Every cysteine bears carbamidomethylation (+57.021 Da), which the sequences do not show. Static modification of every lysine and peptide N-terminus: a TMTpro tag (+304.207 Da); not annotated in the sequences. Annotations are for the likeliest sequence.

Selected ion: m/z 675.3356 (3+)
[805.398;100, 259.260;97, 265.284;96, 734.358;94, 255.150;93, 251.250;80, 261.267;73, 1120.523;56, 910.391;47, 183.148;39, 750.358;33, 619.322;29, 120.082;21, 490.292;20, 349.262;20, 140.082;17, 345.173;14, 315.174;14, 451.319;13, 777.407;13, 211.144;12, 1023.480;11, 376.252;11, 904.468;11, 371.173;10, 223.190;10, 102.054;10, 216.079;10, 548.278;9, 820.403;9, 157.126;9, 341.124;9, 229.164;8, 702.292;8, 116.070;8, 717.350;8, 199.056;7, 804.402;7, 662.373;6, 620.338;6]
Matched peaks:
102.054	E immonium
120.082	F immonium
183.148	PL-CO internal
211.144	PL internal
255.150	y2-NH3
371.173	PLC internal
376.252	b1
490.292	b2
548.278	y4
619.322	y5
702.292	PLCMAE internal
717.350	b4-NH3
734.358	b4
750.358	y6
777.407	a5
805.398	b5
904.468	b6
910.391	y7
1023.480	y8
1120.523	y9
Putative peptide: ANEDAVPLCMAEFPR
Certainty: 0.99
Mods: only the fixed ones
Formula: C81[13C]7H139N21[15N]2O27S2
Monoisotopic mass: 2022.9828 Da
Neutral mass: 2022.985 Da
Residues whose order the peaks leave open: E3-D4, E12-R15

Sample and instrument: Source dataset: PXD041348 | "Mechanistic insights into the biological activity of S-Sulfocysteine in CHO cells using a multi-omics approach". Species of origin: Cricetulus griseus. Conditions of this sample: run type: fraction series; strain: CHO-K1 GS; material: cells; extract: tryptic peptides, high pH reversed-phase fraction; fraction: fraction 2. For digestion, trypsin was used. The instrument was timsTOF Pro.